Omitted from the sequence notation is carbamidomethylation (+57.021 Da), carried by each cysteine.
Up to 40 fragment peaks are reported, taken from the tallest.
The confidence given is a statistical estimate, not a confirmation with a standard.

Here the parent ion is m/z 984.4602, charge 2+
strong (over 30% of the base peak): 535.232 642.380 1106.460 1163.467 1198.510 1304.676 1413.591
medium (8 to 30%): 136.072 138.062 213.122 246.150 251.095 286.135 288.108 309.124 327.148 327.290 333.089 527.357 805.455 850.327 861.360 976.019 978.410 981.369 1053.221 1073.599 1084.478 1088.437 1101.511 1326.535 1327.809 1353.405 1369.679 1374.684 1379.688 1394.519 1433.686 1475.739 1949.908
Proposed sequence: KILAESYGQQDAECEAR [fairly high]
Modified residues: only the fixed ones; Elemental formula: C81H130N24O31S; Theoretical neutral mass: 1966.9055 Da; Explained intensity: 47%; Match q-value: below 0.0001; Residues whose order the peaks leave open: K1-E5, D11-E13, C14-R17
Labelled peaks: 1413.591 [y12+] | 1163.467 [y10+] | 535.232 [y4+] | 642.380 [b6+] | 1106.460 [y9+] | 805.455 [b7+] | 850.327 [y7+] | 978.410 [y8+] | 1326.535 [y11+] | 1433.686 [b13+] | 1088.437 [y9-H2O+]

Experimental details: The sample: organism: Schwanniomyces etchellsii; strain: CECT 11406; material: yeast cells. Protease: trypsin. MS used: TripleTOF 6600+.